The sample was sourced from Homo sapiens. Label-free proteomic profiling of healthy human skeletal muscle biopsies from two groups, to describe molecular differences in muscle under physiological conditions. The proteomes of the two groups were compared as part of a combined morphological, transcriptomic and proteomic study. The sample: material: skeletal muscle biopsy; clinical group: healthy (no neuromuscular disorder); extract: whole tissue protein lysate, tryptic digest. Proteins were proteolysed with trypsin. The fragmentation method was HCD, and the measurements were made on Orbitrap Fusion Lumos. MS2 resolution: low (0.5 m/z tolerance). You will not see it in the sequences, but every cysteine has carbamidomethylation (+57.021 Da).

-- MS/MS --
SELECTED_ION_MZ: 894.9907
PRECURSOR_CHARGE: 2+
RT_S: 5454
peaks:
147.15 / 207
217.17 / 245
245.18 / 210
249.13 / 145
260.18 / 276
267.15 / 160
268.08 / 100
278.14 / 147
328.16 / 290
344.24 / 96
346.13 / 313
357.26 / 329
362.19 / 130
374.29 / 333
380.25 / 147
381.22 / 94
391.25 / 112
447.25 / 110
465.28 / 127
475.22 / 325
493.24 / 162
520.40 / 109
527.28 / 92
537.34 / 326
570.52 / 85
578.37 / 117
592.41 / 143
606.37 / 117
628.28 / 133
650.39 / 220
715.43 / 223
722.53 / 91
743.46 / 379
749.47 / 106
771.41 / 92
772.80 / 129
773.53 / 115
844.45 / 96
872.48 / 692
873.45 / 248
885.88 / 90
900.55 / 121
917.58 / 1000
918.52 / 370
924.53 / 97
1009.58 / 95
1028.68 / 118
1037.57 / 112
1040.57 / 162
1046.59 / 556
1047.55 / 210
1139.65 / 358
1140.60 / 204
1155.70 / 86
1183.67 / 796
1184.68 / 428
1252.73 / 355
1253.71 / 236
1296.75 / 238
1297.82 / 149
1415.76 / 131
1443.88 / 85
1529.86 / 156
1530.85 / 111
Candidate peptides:
1) MLTFLHEPAVLYNLK | secure
Formula: C85H133N19O21S; Precursor error: +1.4 ppm; Bond coverage: 12 of 14; From protein: Myosin-7 (MYH7, P12883); Location: 92-106; Protein's organism: Homo sapiens; Measured neutral mass: 1787.967 Da; Peptide ends: one end was not made by the enzyme
Fragment matches: y1 147.15 | y2 260.18 | y3 374.29 | y4 537.34 | y5 650.39 | y6 749.47 | y8 917.58 | y9 1046.59 | y10 1183.67 | y10(2+) 592.41 | y11 1296.75 | y12 1443.88 | y12(2+) 722.53 | b2 245.18 | b3 346.13 | b4 493.24 | b5 606.37 | b6 743.46 | b7 872.48 | b9 1040.57 | b10 1139.65 | b10(2+) 570.52 | b11 1252.73 | b12 1415.76 | b13 1529.86 | y3-NH3 357.26 | y4-NH3 520.40 | y8-NH3 900.55 | b3-H2O 328.16 | b4-H2O 475.22 | a2 217.17 | a4 465.28 | a5 578.37 | a6 715.43 | a7 844.45 | precursor-H2O(2+) 885.88 | b7 M+1 873.45 | y8 M+1 918.52 | y9 M+1 1047.55 | b10 M+1 1140.60 | y10 M+1 1184.68 | b11 M+1 1253.71 | y11 M+1 1297.82 | b13 M+1 1530.85